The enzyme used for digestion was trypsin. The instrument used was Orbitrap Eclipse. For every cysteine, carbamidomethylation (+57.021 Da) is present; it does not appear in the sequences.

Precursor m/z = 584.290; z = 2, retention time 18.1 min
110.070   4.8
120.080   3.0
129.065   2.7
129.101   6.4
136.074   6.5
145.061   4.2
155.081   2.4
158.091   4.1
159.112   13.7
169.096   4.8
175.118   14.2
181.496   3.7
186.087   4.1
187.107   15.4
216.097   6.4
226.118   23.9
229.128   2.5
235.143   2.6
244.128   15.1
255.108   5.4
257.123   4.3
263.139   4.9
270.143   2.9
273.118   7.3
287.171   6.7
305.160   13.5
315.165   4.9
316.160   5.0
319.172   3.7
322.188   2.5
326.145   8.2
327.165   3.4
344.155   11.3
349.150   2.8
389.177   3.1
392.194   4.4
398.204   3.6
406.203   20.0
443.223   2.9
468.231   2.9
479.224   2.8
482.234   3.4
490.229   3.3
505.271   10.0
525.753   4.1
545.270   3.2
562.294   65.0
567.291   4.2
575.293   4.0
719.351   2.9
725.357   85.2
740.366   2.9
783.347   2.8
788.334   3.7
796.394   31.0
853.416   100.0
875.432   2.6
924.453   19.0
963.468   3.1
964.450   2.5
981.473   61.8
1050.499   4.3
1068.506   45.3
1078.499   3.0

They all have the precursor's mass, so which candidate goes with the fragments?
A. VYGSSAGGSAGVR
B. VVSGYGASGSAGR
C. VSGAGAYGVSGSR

Option C: VSGAGAYGVSGSR.

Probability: 0.99
Fragment assignments: 129.065 internal GA; 136.074 imm. Y; 145.061 internal SG; 158.091 y1-17; 159.112 a2; 169.096 b2-18; 175.118 y1; 186.087 internal GAG; 187.107 b2; 216.097 internal SGA; 226.118 b3-18; 244.128 b3; 257.123 internal GAGA; 273.118 internal SGAG; 287.171 a4; 315.165 b4; 319.172 y3; 349.150 internal GAYG; 389.177 y4-17; 406.203 y4; 443.223 b6; 482.234 y11-18(2+); 505.271 y5; 525.753 y12-18(2+); 545.270 y6-17; 562.294 y6; 725.357 y7; 796.394 y8; 853.416 y9; 924.453 y10; 963.468 y11-18; 964.450 y11-17; 981.473 y11; 1050.499 y12-18; 1068.506 y12